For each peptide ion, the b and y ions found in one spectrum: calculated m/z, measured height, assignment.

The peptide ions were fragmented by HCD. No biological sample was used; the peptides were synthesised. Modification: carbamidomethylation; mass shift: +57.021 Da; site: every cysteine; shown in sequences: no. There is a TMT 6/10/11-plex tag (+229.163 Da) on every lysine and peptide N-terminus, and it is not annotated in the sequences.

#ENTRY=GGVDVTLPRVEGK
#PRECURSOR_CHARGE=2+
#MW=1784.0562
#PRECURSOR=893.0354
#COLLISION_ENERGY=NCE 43
# ProductMz, rel_int, ion
287.19, 120, b1
344.21, 240, b2
376.28, 100, y1
433.30, 160, y2
443.28, 110, b3
558.31, 999, b4
562.34, 80, y3
614.38, 10, y9++
657.38, 200, b5
661.41, 60, y4
758.42, 220, b6
871.51, 100, b7
914.56, 50, y6
1027.65, 20, y7
1124.66, 20, b9
1128.69, 20, y8
1227.76, 60, y9

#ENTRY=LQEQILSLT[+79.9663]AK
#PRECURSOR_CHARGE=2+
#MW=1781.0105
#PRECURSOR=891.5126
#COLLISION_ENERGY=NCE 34
# ProductMz, rel_int, ion
343.25, 559, b1
376.28, 569, y1
447.31, 999, y2
471.31, 410, b2
600.36, 430, b3
728.41, 599, b4
841.50, 599, b5
941.53, 40, y6
954.58, 470, b6
1041.61, 260, b7
1154.70, 110, b8

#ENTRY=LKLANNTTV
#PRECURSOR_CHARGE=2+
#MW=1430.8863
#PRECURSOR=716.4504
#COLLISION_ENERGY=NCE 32
# ProductMz, rel_int, ion
219.13, 90, y2
320.18, 20, y3
343.25, 80, b1
442.82, 140, b4++
499.84, 210, b5++
556.86, 609, b6++
607.39, 999, b7++
657.91, 749, b8++
700.51, 50, b2
813.60, 40, b3
884.63, 40, b4
998.68, 40, b5
1089.65, 40, y8
1112.72, 40, b6
1213.77, 20, b7

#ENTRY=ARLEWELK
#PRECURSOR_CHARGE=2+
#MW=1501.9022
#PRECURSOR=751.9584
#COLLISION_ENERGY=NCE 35
# ProductMz, rel_int, ion
301.21, 120, b1
376.28, 999, y1
457.31, 340, b2
489.36, 799, y2
507.78, 120, b6++
564.32, 60, b7++
570.39, 90, b3
601.86, 120, y7++
618.40, 190, y3
699.44, 609, b4
804.48, 599, y4
885.51, 60, b5
933.52, 150, y5
1014.56, 500, b6
1046.61, 260, y6
1127.64, 170, b7

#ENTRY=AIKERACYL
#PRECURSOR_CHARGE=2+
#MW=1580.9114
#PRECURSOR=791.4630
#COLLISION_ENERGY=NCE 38
# ProductMz, rel_int, ion
295.17, 130, y2
301.21, 999, b1
414.29, 480, b2
450.80, 210, b4++
455.20, 100, y3
528.85, 799, b5++
564.37, 200, b6++
584.82, 210, y7++
641.36, 190, y8++
644.38, 350, b7++
682.33, 749, y5
725.92, 410, b8++
771.55, 240, b3
811.38, 230, y6
900.59, 310, b4
1168.63, 500, y7
1281.72, 440, y8

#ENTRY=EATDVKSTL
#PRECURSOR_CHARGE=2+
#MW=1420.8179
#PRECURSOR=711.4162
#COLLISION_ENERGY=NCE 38
# ProductMz, rel_int, ion
132.10, 20, y1
233.15, 10, y2
359.21, 559, b1
430.25, 240, b2
531.30, 110, b3
532.31, 30, y8++
551.83, 300, b6++
595.35, 170, b7++
645.87, 150, b8++
646.32, 999, b4
677.44, 230, y4
745.39, 210, b5
776.51, 360, y5
891.53, 70, y6
992.58, 90, y7
1063.62, 140, y8

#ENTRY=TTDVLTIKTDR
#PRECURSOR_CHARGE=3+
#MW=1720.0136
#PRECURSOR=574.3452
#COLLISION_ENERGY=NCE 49
# ProductMz, rel_int, ion
175.12, 759, y1
290.15, 50, y2
331.22, 140, b1
374.73, 10, y4++
391.19, 50, y3
431.27, 30, y5++
432.27, 70, b2
538.34, 20, y7++
547.29, 999, b3
587.87, 30, y8++
645.38, 30, y9++
646.36, 260, b4
748.45, 30, y4
759.45, 100, b5
860.49, 40, b6
861.54, 20, y5
962.58, 40, y6
973.58, 20, b7
1075.67, 40, y7

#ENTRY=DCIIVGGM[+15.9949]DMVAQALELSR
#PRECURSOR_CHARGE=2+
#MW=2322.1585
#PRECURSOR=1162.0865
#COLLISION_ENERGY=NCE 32
# ProductMz, rel_int, ion
175.12, 125, y1
262.15, 62, y2
345.20, 312, b1
375.24, 187, y3
504.28, 62, y4
505.23, 312, b2
618.31, 687, b3
688.40, 62, y6
731.40, 999, b4
816.46, 62, y7
830.46, 812, b5
887.49, 312, b6
944.51, 62, b7
986.56, 62, y9
1493.71, 125, y14
1592.78, 62, y15

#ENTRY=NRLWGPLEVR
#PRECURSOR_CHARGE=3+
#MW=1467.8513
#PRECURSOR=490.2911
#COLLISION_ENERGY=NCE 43
# ProductMz, rel_int, ion
175.12, 699, y1
250.66, 280, b2++
274.19, 999, y2
307.19, 60, y5++
344.21, 130, b1
400.24, 30, b4++
403.23, 140, y3
428.75, 470, b5++
477.28, 340, b6++
485.28, 10, y8++
500.31, 40, b2
516.31, 240, y4
533.82, 280, b7++
563.33, 20, y9++
598.34, 320, b8++
613.37, 290, y5
647.88, 30, b9++
670.39, 450, y6
856.47, 230, y7
969.55, 60, y8
1066.64, 20, b7
1195.68, 10, b8

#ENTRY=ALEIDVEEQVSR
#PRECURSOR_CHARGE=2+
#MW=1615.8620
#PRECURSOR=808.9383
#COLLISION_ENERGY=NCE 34
# ProductMz, rel_int, ion
175.12, 330, y1
262.15, 130, y2
301.21, 659, b1
361.22, 100, y3
414.29, 470, b2
489.28, 280, y4
543.33, 659, b3
618.32, 330, y5
656.42, 290, b4
747.36, 80, y6
771.45, 999, b5
846.43, 829, y7
870.51, 300, b6
961.46, 290, y8
999.56, 350, b7
1074.54, 290, y9
1128.60, 220, b8
1203.59, 290, y10
1256.66, 140, b9
1316.67, 300, y11
1355.73, 80, b10
1442.76, 110, b11

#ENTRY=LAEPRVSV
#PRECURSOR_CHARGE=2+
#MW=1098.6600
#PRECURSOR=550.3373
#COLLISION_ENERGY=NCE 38
# ProductMz, rel_int, ion
118.09, 20, y1
205.12, 130, y2
304.19, 10, y3
343.25, 170, b1
398.75, 270, b5++
414.29, 200, b2
448.28, 40, b6++
491.80, 70, b7++
543.33, 999, b3
557.34, 939, y5
640.39, 10, b4
686.38, 20, y6
757.42, 90, y7

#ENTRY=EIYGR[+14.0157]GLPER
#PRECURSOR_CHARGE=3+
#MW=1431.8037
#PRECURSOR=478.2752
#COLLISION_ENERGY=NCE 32
# ProductMz, rel_int, ion
175.12, 819, y1
201.11, 40, y3++
304.16, 10, y2
359.21, 100, b1
399.73, 30, y7++
401.21, 250, y3
431.75, 110, b5++
460.26, 140, b6++
472.30, 280, b2
481.26, 50, y8++
514.30, 50, y4
516.81, 500, b7++
537.81, 200, y9++
565.33, 70, b8++
571.32, 380, y5
629.85, 999, b9++
635.36, 110, b3
692.38, 130, b4